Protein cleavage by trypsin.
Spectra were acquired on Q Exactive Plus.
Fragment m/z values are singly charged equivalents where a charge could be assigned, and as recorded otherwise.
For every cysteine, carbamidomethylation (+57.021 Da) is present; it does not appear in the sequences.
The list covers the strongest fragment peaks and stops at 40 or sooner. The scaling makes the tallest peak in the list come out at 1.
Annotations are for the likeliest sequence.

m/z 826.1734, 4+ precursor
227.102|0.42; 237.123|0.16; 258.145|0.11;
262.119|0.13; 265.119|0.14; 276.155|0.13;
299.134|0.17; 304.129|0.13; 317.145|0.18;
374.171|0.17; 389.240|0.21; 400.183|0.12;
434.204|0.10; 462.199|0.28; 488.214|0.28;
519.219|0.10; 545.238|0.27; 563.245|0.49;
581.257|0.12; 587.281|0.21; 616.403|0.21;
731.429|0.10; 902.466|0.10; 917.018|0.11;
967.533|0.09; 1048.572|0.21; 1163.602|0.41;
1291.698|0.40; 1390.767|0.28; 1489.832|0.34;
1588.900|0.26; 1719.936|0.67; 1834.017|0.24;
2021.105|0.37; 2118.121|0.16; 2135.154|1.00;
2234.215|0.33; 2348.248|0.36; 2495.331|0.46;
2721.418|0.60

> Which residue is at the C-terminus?
Lysine [K].

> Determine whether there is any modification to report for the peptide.
No, none.

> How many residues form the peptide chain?
The peptide has 30 residues.

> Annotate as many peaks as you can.
m/z 276.155: y(2) +EK
m/z 389.240: y(3) +I
m/z 616.403: y(5) +KV
m/z 731.429: y(6) +D
m/z 1048.572: y(9) +SMV
m/z 1163.602: y(10) +D
m/z 1291.698: y(11) +K
m/z 1390.767: y(12) +V
m/z 1489.832: y(13) +V
m/z 1588.900: y(14) +V
m/z 1719.936: y(15) +M
m/z 917.018: y(16)^2+ +I
m/z 967.533: y(17)^2+ +T
m/z 2021.105: y(18) +S
m/z 2135.154: y(19) +N
m/z 2234.215: y(20) +V
m/z 2348.248: y(21) +N
m/z 2495.331: y(22) +F
m/z 2721.418: y(24) +PE
m/z 317.145: b(4)
m/z 581.257: b(6) +YT
m/z 258.145: y(2)-H2O
m/z 2118.121: y(19)-NH3
m/z 299.134: b(4)-H2O
m/z 462.199: b(5)-H2O
m/z 563.245: b(6)-H2O
m/z 227.102: PE internal
m/z 237.123: TY-CO internal
m/z 262.119: FN internal
m/z 265.119: TY internal
m/z 374.171: PEF internal
m/z 488.214: PEFN internal
m/z 587.281: PEFNV internal

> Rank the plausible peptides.
GTGTYTPEFNVNSTIMVVVKDSMVDKVIEK 0.99